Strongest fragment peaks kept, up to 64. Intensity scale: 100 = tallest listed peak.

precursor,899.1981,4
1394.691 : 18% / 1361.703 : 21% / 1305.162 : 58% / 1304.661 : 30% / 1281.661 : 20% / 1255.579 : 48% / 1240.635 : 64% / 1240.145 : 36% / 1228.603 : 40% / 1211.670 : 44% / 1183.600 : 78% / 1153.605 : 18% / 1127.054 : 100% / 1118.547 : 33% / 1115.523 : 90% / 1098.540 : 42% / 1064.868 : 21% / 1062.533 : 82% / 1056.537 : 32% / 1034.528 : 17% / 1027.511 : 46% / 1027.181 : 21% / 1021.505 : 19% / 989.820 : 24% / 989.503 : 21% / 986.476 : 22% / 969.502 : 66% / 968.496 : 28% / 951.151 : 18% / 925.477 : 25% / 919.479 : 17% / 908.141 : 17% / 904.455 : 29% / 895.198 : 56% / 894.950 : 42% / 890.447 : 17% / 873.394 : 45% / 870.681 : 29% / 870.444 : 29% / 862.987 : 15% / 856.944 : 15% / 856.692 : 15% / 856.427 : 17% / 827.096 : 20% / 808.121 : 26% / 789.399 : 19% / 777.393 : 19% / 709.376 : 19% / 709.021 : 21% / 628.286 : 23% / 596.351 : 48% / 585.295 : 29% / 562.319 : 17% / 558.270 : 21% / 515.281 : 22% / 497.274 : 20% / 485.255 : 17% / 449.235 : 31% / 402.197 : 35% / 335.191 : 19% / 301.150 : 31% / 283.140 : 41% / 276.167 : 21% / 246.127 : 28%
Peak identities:
335.191	y3
449.235	y4
562.319	y5
969.502	y8
485.255	y8^2
1056.537	y9
904.455	y15^2
968.496	y16^2
1062.533	y18^2
1127.054	y19^2
1183.600	y20^2
789.399	y20^3
1240.145	y21^2
827.096	y21^3
1304.661	y22^2
1027.181	y26^3
1064.868	y27^3
1098.540	y28^3
870.444	y30^4
301.150	b3
402.197	b4
515.281	b5
873.394	b8
986.476	b9
1115.523	b10
558.270	b10^2
1228.603	b11
1118.547	y19-17^2
283.140	b3-18
497.274	b5-18
894.950	parent-17^4
895.198	parent-17^4 iso1
1027.511	y26^3 iso1
1305.162	y22^2 iso1
ID: DGKTLNDELEIIEGMKFDRGYISPYFINTSK, very high, 99%
Formula: C161H249N39O52S; Calculated monoisotopic mass: 3592.7760 Da; Mass error: -3.5 ppm; Backbone bonds with an ion: 17 of 30; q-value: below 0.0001; Precursor neutral mass: 3592.763 Da; Order taken from the database: G2-K3, N6-E8, G14-M15, F17-I22, P24-F26, T29-K31

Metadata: Species listed for the study: Homo sapiens and Mus musculus. For digestion, trypsin was used. Instrument | Q Exactive.